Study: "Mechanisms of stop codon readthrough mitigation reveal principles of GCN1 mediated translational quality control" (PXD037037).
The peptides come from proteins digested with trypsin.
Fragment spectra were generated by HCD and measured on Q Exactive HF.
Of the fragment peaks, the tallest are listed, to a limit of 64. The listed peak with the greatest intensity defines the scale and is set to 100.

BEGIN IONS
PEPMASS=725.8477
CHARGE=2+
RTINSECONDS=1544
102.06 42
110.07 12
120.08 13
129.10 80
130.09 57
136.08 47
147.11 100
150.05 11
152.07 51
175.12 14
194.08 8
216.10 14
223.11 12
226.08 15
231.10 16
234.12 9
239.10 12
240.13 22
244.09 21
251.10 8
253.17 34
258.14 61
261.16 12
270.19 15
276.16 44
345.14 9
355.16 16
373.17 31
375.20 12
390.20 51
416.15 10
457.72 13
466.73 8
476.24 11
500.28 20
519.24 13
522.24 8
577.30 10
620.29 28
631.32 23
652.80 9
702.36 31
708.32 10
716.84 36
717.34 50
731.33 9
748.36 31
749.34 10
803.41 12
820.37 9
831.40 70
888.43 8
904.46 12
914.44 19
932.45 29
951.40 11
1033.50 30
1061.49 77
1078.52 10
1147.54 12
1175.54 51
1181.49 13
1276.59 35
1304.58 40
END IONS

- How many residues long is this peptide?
  Length: 12 residues.

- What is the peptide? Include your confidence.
  IRTEMAETENEK
Reliability: secure

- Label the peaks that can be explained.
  {"immonium E": 102.06, "y1-H2O+": 129.10, "y1-NH3+": 130.09, "y1+": 147.11, "EN-CO internal": 216.10, "EN-H2O internal": 226.08, "TE internal": 231.10, "EN internal": 244.09, "b2-NH3+": 253.17, "y2-H2O+": 258.14, "b2+": 270.19, "y2+": 276.16, "TEN internal": 345.14, "y3-NH3+": 373.17, "y3+": 390.20, "b8-H2O++": 457.72, "b8++": 466.73, "b4+": 500.28, "y4+": 519.24, "b9-H2O++": 522.24, "y5+": 620.29, "b5+": 631.32, "b11++": 652.80, "b6+": 702.36, "p-H2O++": 716.84, "p-NH3++": 717.34, "y6-H2O+": 731.33, "y6+": 749.34, "a7+": 803.41, "y7+": 820.37, "b7+": 831.40, "a8+": 904.46, "b8-H2O+": 914.44, "b8+": 932.45, "y8+": 951.40, "a9+": 1033.50, "b9+": 1061.49, "a10+": 1147.54, "b10+": 1175.54, "y10+": 1181.49, "a11+": 1276.59, "b11+": 1304.58}